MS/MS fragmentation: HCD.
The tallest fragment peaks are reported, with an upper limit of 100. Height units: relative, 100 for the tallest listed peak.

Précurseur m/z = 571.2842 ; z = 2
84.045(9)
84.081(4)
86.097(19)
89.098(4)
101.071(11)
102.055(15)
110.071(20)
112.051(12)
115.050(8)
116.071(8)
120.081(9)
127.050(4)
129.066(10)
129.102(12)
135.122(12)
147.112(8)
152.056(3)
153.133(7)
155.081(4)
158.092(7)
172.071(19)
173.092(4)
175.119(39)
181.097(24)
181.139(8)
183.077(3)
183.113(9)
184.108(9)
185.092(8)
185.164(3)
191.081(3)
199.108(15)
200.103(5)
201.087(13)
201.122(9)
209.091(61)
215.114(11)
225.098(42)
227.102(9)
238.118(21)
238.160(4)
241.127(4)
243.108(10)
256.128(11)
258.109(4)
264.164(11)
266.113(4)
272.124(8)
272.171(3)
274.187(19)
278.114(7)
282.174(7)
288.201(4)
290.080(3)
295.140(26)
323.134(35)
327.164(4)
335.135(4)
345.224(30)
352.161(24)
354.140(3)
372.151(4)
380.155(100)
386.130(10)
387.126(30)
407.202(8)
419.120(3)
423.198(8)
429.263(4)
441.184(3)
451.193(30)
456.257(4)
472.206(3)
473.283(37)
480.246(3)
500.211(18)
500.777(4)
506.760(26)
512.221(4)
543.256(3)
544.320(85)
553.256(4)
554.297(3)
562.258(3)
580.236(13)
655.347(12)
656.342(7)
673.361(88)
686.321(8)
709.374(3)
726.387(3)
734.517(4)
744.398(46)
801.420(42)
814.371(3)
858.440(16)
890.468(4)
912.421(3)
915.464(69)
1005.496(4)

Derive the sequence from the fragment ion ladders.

The precursor sits at m/z 571.2842 with charge 2+, so the neutral mass is 1140.554 Da.

y ions, from the C-terminus, starting at water plus a proton (19.018):
y1 175.119: +156.101 = R
y2 274.187: +99.068 = V
y3 345.224: +71.037 = A
y4 473.283: +128.059 = Q
y5 544.320: +71.037 = A
y6 673.361: +129.041 = E
y7 744.398: +71.037 = A
y8 801.420: +57.022 = G
y9 858.440: +57.020 = G
y10 915.464: +57.024 = G
Last y ion to whole peptide (MH+): 226.10 = a gap that may be E + P (this step gives no order)

From these steps alone: [226.10]GGGAEAQAVR.

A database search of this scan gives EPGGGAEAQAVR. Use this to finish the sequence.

226.10 Da is EP, whose residues add up to 226.095.
Peptide mass: 1140.552 Da (calculated).

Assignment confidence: 99%
Assigned peaks:
mz,ion
380.155,b5-H2O
673.361,y6
544.320,y5
915.464,y10
209.091,b2-H2O
744.398,y7
801.420,y8
175.119,y1
473.283,y4
323.134,b4-H2O
451.193,b6-H2O
345.224,y3
506.760,y11^2
274.187,y2
172.071,GGG internal
858.440,y9
199.108,a2
102.055,a1
580.236,b7-H2O
201.087,AE internal
655.347,y6-H2O
101.071,immonium Q
256.128,a3
129.066,GA internal
243.108,GGGA internal
227.102,b2
84.045,immonium E-H2O
115.050,GG internal
272.124,AEA internal
158.092,y1-NH3
200.103,AQ internal
173.092,AE-CO internal
266.113,b3-H2O
155.081,PG internal
456.257,y4-NH3
258.109,GAE internal
183.077,AE-H2O internal
726.387,y7-H2O